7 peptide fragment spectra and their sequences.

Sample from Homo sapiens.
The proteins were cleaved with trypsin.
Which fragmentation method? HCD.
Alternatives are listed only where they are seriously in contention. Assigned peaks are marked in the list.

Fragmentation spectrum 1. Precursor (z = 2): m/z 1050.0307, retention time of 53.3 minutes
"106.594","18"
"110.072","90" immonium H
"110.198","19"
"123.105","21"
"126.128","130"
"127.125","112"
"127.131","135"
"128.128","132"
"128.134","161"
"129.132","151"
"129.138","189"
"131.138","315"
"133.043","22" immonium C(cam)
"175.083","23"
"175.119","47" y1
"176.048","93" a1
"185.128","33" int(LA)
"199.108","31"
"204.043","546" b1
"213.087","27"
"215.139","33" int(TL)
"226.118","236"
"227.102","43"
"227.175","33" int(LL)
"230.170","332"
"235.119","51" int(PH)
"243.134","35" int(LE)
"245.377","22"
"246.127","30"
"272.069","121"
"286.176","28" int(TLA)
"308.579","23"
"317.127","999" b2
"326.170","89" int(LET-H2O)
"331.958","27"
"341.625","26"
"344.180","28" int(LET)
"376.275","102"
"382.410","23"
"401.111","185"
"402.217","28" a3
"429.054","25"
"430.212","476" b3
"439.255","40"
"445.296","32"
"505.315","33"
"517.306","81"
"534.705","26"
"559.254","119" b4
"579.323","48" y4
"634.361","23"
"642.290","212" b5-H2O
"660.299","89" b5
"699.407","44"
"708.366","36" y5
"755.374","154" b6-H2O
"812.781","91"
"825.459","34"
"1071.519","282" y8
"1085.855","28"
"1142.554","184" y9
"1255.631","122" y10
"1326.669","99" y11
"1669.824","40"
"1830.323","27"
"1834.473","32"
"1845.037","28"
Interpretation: [Carbamyl]-C[Carbamidomethyl]LLETLALAPHEEYIQR (confidence 99%)

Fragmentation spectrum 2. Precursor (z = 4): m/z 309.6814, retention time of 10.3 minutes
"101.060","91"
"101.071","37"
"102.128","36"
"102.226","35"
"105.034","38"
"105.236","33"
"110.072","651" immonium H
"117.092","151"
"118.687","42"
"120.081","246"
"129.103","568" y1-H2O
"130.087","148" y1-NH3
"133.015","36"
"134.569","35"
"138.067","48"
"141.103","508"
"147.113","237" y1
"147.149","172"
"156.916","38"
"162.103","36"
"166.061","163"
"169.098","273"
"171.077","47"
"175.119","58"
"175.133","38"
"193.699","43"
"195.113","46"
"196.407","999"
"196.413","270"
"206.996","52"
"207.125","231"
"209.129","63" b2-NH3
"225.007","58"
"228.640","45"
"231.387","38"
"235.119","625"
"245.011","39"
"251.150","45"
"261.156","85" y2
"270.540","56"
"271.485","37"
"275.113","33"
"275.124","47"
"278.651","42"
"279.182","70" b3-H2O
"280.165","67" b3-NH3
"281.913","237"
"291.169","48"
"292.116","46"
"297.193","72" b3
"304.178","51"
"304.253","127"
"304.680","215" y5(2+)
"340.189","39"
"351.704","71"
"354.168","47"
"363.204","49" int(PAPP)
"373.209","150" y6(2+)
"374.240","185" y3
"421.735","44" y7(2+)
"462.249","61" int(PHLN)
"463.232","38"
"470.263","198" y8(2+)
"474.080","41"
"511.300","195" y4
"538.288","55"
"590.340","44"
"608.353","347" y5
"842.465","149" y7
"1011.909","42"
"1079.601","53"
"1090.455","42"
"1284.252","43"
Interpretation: KPAPPHPHLNK (confidence 99%)

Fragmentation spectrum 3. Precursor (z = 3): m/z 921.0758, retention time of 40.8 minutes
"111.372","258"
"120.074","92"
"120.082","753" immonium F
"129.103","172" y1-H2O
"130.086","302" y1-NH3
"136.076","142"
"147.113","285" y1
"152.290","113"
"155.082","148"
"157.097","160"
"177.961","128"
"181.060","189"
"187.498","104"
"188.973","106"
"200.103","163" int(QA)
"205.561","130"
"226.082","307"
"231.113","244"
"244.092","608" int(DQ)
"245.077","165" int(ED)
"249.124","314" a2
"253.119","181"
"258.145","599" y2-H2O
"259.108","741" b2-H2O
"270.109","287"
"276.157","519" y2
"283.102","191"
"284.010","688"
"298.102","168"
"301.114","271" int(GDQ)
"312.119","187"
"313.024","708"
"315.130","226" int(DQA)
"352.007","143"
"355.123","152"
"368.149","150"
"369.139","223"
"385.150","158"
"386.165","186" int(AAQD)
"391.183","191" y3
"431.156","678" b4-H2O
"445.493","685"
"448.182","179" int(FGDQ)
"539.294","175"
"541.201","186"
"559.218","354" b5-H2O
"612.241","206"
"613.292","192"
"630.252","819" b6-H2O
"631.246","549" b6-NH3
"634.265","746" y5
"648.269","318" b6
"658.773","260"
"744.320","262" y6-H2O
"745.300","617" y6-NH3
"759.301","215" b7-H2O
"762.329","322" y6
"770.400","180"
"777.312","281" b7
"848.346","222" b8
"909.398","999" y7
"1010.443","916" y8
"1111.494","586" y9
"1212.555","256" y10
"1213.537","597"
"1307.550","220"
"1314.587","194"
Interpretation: EFGDQAEAAQDATLTTTTFQNEDEK as its M+1 isotope (confidence 90%)

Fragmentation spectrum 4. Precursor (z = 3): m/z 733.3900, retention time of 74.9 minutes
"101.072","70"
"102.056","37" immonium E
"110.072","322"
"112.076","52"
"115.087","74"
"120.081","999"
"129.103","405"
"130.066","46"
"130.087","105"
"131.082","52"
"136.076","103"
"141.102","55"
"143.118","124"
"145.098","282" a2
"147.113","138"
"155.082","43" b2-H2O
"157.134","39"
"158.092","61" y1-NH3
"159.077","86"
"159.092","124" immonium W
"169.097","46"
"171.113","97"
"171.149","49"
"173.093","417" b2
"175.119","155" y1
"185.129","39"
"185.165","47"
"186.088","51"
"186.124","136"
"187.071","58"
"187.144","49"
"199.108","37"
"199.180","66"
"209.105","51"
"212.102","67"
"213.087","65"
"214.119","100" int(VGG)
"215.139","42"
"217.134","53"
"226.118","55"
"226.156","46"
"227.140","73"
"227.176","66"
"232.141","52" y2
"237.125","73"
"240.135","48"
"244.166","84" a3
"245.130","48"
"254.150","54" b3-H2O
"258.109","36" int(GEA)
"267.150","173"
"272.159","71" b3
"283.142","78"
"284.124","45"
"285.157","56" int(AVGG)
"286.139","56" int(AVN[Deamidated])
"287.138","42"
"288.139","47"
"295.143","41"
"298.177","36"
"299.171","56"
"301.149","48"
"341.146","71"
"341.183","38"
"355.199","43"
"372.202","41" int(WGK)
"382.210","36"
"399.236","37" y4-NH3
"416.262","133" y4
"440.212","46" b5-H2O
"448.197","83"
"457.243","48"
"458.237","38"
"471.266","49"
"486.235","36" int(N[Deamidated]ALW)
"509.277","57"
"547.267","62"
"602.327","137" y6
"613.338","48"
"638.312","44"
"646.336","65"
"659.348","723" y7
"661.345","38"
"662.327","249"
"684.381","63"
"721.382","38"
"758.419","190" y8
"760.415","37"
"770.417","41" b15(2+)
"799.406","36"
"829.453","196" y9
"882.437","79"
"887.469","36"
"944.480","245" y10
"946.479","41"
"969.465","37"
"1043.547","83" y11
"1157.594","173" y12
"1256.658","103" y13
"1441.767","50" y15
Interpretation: TAVN[Deamidated]ALWGKVNVDAVGGEALGR (confidence 90%); else TAVNALWGKVNVDAVGGEALGR as its M+1 isotope (confidence 10%)

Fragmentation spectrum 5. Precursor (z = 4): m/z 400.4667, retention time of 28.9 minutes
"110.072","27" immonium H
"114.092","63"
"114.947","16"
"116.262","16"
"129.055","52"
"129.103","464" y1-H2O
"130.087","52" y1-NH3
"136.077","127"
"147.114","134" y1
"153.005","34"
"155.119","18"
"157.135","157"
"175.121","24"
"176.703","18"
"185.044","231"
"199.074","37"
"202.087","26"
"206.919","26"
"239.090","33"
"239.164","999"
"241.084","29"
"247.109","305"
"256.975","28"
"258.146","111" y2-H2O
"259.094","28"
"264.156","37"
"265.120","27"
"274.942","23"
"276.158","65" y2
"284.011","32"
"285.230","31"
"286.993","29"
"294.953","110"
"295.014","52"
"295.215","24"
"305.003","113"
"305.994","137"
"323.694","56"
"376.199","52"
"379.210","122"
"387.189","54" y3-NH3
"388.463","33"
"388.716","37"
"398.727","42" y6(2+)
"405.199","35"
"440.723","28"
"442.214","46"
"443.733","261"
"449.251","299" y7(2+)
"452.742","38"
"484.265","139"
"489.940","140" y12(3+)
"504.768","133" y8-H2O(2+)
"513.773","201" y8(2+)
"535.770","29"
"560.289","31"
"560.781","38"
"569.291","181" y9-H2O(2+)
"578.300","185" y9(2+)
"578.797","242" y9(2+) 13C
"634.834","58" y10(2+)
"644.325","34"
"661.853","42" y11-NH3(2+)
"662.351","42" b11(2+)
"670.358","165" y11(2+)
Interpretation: MKALEETVRHQEK (confidence 99%)

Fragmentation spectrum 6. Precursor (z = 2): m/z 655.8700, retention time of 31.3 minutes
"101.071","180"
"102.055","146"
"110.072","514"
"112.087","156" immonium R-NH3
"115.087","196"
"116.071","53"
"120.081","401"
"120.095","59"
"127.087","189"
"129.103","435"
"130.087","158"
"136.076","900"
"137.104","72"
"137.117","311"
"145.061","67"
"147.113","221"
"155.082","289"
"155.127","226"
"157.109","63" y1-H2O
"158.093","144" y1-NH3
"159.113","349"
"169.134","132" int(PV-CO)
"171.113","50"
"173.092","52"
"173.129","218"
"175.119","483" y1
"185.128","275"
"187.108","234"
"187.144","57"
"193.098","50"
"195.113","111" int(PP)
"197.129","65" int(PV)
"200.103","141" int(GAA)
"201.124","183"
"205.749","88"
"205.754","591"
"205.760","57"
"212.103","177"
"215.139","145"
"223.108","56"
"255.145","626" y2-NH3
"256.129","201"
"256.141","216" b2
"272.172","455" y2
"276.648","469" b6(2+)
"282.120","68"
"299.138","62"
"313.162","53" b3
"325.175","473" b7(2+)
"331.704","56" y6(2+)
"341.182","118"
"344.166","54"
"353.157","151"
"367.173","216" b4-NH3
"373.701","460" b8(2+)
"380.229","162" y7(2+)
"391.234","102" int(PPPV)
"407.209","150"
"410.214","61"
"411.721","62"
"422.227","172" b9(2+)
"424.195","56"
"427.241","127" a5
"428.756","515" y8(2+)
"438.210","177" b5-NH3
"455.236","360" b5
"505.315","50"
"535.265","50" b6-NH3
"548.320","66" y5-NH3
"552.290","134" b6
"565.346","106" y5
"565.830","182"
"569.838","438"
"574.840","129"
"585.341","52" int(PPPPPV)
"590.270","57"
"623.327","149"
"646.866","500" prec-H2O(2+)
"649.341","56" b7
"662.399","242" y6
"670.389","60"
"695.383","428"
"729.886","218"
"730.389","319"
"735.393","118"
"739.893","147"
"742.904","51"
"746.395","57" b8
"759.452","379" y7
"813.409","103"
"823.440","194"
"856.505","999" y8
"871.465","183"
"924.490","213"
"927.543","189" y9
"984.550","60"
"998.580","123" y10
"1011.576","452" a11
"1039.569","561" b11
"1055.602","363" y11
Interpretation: [Acetyl]-GRGAAPPPPPVPR (confidence 99%)

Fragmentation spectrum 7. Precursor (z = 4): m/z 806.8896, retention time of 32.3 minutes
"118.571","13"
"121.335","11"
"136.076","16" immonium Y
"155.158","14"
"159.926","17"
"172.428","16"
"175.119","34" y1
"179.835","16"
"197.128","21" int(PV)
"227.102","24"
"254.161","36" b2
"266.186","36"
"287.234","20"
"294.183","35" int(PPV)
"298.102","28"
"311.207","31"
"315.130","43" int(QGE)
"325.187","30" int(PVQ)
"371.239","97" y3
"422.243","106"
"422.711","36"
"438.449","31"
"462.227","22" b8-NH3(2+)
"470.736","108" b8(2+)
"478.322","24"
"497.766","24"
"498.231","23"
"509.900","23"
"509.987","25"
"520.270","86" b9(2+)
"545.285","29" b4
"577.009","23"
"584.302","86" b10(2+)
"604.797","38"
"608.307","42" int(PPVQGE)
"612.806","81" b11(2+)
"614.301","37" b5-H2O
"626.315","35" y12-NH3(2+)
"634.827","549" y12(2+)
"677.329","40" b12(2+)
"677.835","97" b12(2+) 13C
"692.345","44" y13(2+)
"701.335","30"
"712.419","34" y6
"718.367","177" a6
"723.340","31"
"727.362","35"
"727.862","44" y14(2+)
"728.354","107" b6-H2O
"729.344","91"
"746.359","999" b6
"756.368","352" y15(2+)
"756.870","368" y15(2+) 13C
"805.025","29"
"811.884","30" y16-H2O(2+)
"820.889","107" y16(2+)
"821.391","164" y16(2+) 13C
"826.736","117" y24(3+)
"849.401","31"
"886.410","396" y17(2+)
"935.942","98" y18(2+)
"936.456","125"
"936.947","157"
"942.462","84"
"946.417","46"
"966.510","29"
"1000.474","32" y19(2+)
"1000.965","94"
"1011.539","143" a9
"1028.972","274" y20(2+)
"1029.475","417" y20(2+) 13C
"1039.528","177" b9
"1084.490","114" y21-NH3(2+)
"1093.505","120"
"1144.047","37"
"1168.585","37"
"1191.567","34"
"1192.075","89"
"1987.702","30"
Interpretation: RPQYSNPPVQGEVMEGADNQGAGEQGRPVR as its M+1 isotope (confidence 90%)